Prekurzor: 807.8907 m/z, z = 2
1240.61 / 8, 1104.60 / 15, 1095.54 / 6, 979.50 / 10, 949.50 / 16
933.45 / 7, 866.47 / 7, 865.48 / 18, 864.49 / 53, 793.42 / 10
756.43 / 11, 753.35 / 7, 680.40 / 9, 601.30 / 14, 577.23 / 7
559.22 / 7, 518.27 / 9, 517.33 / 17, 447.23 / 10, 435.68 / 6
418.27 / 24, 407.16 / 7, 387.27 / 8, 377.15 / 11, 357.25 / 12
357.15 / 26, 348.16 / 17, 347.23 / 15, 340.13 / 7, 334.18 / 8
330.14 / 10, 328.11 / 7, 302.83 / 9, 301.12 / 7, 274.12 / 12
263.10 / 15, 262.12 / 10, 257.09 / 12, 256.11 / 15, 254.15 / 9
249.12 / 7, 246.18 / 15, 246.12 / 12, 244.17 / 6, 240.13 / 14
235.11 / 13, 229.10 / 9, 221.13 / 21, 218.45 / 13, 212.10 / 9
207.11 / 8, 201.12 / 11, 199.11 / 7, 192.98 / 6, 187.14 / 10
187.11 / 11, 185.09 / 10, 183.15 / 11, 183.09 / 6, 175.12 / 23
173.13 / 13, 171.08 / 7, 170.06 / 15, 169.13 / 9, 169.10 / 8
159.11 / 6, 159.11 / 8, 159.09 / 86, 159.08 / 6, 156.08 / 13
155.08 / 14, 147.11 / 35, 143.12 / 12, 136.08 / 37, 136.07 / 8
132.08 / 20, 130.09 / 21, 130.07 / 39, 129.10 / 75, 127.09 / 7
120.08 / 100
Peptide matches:
- WSTFNDPSYVATVK	confident, 99%
Modifications: none
Bonds covered: 10 of 13
Observed mass: 1613.767 Da
Explained peaks:
mz,ion
120.08,immonium F
129.10,y1-H2O
130.09,y1-NH3
136.08,immonium Y
147.11,y1
159.09,immonium W
246.12,a2
246.18,y2
256.11,b2-H2O
274.12,b2
330.14,PSY-H2O internal
334.18,YVA internal
347.23,y3
348.16,PSY internal
357.15,b3-H2O
377.15,FND internal
418.27,y4
447.23,PSYV internal
517.33,y5
680.40,y6
864.49,y8
979.50,y9
1240.61,y11

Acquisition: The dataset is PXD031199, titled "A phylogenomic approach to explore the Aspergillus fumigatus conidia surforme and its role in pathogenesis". Conditions of this sample: material: conidial surface peptides (trypsin shaving); medium: potato dextrose agar. Digestion: trypsin. Source instrument: Q Exactive HF.